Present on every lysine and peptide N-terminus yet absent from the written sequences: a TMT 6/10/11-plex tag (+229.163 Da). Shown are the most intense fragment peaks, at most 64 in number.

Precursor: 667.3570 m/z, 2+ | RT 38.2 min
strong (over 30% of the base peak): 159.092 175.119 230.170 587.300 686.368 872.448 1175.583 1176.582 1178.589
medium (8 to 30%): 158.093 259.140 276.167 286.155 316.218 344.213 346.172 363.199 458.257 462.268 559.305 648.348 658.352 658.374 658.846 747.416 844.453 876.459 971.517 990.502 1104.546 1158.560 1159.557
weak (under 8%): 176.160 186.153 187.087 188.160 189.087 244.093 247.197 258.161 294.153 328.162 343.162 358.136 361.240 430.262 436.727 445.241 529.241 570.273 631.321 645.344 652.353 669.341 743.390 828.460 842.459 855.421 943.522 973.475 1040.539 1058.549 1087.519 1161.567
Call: NNEVWVSTR
Probability: 99%
Modifications: only the fixed ones
Elemental formula: C55[13C]4H93N16[15N]O18
Monoisotopic mass: 1332.6989 Da
Cleavages seen: 8 of 8
What each peak is:
158.093 y1-NH3
159.092 imm(W)
175.119 y1
189.087 internal ST
230.170 intact tag
244.093 internal NE
258.161 internal VW-CO
259.140 y2-NH3
276.167 y2
286.155 internal VW
316.218 a1
343.162 internal NEV
344.213 b1
346.172 y3-NH3
363.199 y3
430.262 a2
445.241 y4-NH3
458.257 b2
462.268 y4
529.241 internal NEVW
559.305 a3
570.273 b3-NH3
587.300 b3
631.321 y5-NH3
648.348 y5
658.352 parent-H2O²⁺
658.374 a4
658.846 parent-NH3²⁺
669.341 b4-NH3
686.368 b4
747.416 y6
844.453 a5
855.421 b5-NH3
872.448 b5
876.459 y7
943.522 a6
971.517 b6
973.475 y8-NH3
990.502 y8
1040.539 b7-H2O
1058.549 b7

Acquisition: Sampled organism(s): Drosophila melanogaster. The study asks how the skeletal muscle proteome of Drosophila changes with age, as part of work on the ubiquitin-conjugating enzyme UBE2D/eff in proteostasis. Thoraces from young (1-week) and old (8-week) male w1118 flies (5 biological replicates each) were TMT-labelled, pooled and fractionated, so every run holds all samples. Sample details: run type: fraction series; strain: w1118; material: thorax (skeletal muscle), male; mixed conditions: age 1 week and 8 weeks; fraction: 13. Enzyme used for proteolysis: trypsin. Peptides were fragmented with HCD and the spectra were recorded on Orbitrap Fusion.